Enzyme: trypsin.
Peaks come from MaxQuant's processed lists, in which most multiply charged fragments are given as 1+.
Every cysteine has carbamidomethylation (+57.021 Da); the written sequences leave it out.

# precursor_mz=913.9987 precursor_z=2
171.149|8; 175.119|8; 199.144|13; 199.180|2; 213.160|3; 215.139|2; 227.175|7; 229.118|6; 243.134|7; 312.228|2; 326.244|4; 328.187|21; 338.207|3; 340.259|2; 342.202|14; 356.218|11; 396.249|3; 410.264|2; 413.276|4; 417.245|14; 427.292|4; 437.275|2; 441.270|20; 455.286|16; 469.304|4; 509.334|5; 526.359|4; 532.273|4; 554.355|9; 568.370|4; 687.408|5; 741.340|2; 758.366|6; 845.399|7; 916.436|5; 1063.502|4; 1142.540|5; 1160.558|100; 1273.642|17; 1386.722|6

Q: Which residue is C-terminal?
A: Arginine (R).

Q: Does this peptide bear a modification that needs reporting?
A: Negative.

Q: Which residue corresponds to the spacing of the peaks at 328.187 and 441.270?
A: Observed 113.083, residue mass 113.084, matched to leucine or isoleucine (L/I).

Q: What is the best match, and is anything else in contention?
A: VVELLLPFASPEDLER (0.99)

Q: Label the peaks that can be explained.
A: [(171.149, "a2"), (175.119, "y1"), (199.144, "b2"), (199.180, "internal LL-CO"), (215.139, "internal EL-CO"), (227.175, "internal LL"), (229.118, "internal VE"), (243.134, "internal EL"), (328.187, "b3"), (338.207, "internal ELL-H2O"), (340.259, "internal LLL"), (342.202, "internal VEL"), (356.218, "internal ELL"), (413.276, "a4"), (417.245, "y3"), (441.270, "b4"), (455.286, "internal VELL"), (469.304, "internal ELLL"), (526.359, "a5"), (532.273, "y4"), (554.355, "b5"), (741.340, "y6-NH3"), (758.366, "y6"), (845.399, "y7"), (916.436, "y8"), (1063.502, "y9"), (1142.540, "y10-H2O"), (1160.558, "y10"), (1273.642, "y11"), (1386.722, "y12")]

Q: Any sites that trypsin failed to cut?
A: No, none.

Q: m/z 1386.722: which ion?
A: m/z 1386.722 is due to y12, that is, the last 12 residues (LLPFASPEDLER), charge 1+.

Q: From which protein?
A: Nucleolar protein 9 (LOC118277547, A0A9R0ERY4, Spodoptera frugiperda), residues 100 to 115 (other genes whose proteins hold it: 1).

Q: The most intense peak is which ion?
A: The ion y10 gives the peak at m/z 1160.558; it corresponds to the last 10 residues (PFASPEDLER), charge 1+.